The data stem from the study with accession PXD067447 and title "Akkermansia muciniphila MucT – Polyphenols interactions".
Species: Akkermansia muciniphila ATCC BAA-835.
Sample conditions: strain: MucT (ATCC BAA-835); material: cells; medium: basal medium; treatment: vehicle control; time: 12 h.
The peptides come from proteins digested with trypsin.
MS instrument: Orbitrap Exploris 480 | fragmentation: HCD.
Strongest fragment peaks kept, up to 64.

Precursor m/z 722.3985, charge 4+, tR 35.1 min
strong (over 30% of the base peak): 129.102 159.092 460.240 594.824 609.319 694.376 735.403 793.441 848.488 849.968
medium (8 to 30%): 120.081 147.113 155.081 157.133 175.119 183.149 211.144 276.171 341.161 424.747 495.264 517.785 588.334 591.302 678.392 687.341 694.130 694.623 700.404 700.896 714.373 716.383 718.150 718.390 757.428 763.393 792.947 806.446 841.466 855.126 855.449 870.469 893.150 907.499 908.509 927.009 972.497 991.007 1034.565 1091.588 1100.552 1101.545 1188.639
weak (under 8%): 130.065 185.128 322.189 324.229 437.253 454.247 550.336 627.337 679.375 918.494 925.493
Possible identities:
* LPIFKPTRFEVANANPGWLFKPSEK | confident, 99%
PTMs: none
Chemical formula: C138H208N34O34
Calculated mass: 2885.5592 Da
Share of listed intensity explained: 59%
Bond coverage: 15 of 24
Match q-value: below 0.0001
Species: Akkermansia muciniphila
Measured neutral mass: 2885.565 Da
Residues the ladder does not order: F4-K5, P6-A12, P22-E24
Fragment ions: {"849.97": "b15^2", "159.09": "W immonium", "460.24": "y4", "594.82": "y10^2", "735.40": "y6", "129.10": "y1-H2O", "694.38": "y24^4+i", "848.49": "y7", "792.95": "b14^2", "927.01": "b17^2", "694.62": "y24^4+2i", "211.14": "b2", "183.15": "a2", "757.43": "b13^2", "694.13": "y24^4", "1188.64": "y10", "1034.57": "y8", "1091.59": "y9", "588.33": "y5", "341.16": "internal PGW", "517.79": "y8^2", "276.17": "internal FK", "700.40": "b12^2", "424.75": "y7^2", "855.13": "y22^3", "120.08": "F immonium", "155.08": "internal PG", "147.11": "y1", "763.39": "y20^3", "454.25": "internal PGWL", "918.49": "b17-NH3^2", "324.23": "b3"}